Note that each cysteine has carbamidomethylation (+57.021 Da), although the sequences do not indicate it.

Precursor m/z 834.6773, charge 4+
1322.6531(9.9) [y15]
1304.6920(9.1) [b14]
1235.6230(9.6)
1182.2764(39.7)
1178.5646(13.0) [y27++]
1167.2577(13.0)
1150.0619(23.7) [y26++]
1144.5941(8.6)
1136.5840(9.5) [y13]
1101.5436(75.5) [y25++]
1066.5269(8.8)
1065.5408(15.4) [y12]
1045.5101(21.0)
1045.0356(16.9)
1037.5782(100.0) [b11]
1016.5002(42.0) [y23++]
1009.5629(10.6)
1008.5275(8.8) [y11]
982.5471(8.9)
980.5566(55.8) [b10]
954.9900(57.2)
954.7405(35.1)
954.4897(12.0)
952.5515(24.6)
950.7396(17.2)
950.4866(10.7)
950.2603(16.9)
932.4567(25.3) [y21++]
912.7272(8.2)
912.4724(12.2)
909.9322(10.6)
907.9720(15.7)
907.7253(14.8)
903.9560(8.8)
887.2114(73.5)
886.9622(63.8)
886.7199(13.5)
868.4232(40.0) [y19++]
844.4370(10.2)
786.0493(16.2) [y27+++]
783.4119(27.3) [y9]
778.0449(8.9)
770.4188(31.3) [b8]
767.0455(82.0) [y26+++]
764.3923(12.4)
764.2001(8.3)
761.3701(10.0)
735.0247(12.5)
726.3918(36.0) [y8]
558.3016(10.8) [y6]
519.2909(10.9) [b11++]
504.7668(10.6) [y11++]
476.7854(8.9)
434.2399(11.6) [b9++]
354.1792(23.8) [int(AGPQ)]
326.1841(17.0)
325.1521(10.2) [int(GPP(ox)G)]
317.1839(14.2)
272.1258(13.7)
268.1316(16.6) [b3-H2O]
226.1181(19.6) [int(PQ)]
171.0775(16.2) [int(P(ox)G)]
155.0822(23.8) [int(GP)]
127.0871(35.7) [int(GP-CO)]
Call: DGLRGLTGPIGPP(ox)GPAGAP(ox)GDKGEAGPQGPAGPTGAR
Reliability: outside chance

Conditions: Species listed for the study: Anolis carolinensis and Pogona vitticeps. Experimental condition: material: back skin. The proteins had been digested by trypsin. Acquisition: HCD on Orbitrap Exploris 480.